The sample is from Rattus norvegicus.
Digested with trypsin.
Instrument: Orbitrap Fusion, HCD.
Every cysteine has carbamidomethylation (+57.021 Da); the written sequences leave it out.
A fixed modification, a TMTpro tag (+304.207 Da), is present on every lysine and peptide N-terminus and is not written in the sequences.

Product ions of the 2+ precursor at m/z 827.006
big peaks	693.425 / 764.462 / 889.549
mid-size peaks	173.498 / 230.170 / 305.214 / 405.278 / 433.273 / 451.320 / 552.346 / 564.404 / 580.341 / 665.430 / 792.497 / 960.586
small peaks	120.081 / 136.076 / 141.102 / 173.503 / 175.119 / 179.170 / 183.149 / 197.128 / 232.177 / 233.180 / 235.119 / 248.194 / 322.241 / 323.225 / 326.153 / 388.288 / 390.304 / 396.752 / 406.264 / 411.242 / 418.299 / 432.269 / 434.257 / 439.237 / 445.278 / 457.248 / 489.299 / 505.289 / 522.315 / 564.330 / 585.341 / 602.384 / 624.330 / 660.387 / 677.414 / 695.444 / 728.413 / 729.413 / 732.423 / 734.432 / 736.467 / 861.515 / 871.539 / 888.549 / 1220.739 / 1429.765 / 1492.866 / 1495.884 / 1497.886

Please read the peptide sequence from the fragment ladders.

For precursor m/z 827.006 and charge 2+: neutral mass 1651.997 Da.

Starting from water plus a proton (19.018), the y series reads from the C-terminus:
y1 451.320: +432.302 = K(+304.21)
y2 564.404: +113.084 = L/I
y3 695.444: +131.040 = M
y4 792.497: +97.053 = P
y5 889.549: +97.052 = P
y6 960.586: +71.037 = A
y8 1220.739: +260.153 = possibly F + L/I (order not shown)
From the last y ion to the intact peptide (MH+): 432.27 = Q with the terminal +304.21

Reading the b ions from the N-terminus, with a proton (1.007) as the start:
b1 433.273: +432.266 = Q with the terminal +304.21
b2 580.341: +147.068 = F
b3 693.425: +113.084 = L/I
b4 764.462: +71.037 = A
b5 861.515: +97.053 = P

With a calculated mass of 1651.998 Da, QFLAPPMLK is the matched peptide. Note that the steps do not separate L from I.

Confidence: 99%
Matched peaks: F immonium 120.08; whole tag 305.21; PPM internal 326.15; y4++ 396.75; a1 405.28; b1 433.27; PPML internal 439.24; y5++ 445.28; y1 451.32; a2 552.35; y2 564.40; b2 580.34; a3 665.43; b3 693.43; y3 695.44; a4 736.47; b4 764.46; y4 792.50; b5 861.52; y5 889.55; y6 960.59; y8 1220.74